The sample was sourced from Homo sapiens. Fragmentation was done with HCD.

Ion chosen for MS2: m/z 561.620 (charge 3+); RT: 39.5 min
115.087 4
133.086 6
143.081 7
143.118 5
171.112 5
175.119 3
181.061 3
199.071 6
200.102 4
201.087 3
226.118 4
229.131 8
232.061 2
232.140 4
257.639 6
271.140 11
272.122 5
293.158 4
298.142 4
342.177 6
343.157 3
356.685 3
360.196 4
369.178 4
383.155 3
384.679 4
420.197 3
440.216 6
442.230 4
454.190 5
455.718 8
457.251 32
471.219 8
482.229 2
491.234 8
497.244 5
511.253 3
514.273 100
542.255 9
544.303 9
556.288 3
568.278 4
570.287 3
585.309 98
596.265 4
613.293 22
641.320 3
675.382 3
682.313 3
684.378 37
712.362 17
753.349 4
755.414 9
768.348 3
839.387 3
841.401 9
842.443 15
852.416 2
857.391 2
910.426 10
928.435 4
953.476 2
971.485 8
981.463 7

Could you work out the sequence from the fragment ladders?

Precursor: m/z 561.620; charge: 3+; neutral mass: 1681.838 Da.

y ions: C-terminus first, starting mass water plus a proton (19.018):
y1 175.119: +156.101 = R
y2 232.140: +57.021 = G
y3 360.196: +128.056 = Q
y4 457.251: +97.055 = P
y5 514.273: +57.022 = G
y6 585.309: +71.036 = A
y7 684.378: +99.069 = V
y8 755.414: +71.036 = A
y9 842.443: +87.029 = S
y10 971.485: +129.042 = E
Gap between the last y ion and the whole peptide (MH+): 711.36 = unidentified residues

Starting from a proton (1.007), the b series reads from the N-terminus:
b? 613.293: +612.286 = unidentified residues
b? 712.362: +99.069 = V
b? 841.401: +129.039 = E
b? 928.435: +87.034 = S

Partial sequence: [gap 612.286]VESAVAGPQGR.

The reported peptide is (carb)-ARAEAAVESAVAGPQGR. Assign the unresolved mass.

Gap 612.286 -> (carb)-ARAEAA (612.298)
Peptide mass: 1681.850 Da (calculated).

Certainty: fairly confident, 90%
Peak assignments: {"int AA-CO": 115.087, "int AA": 143.081, "int AV-CO": 143.118, "int AV": 171.112, "y(1)": 175.119, "int AE": 201.087, "int PQ": 226.118, "y(4)++": 229.131, "y(2)": 232.140, "y(5)++": 257.639, "int AEA": 272.122, "y(6)++": 293.158, "b(7)++": 356.685, "y(3)": 360.196, "b(9)-H2O++": 455.718, "y(4)": 457.251, "b(10)-H2O++": 491.234, "y(5)-NH3": 497.244, "y(5)": 514.273, "y(6)-NH3": 568.278, "y(6)": 585.309, "b(6)": 613.293, "y(7)": 684.378, "b(7)": 712.362, "y(8)": 755.414, "b(8)": 841.401, "y(9)": 842.443, "b(9)-H2O": 910.426, "b(9)": 928.435, "y(10)-H2O": 953.476, "y(10)": 971.485, "b(10)-H2O": 981.463}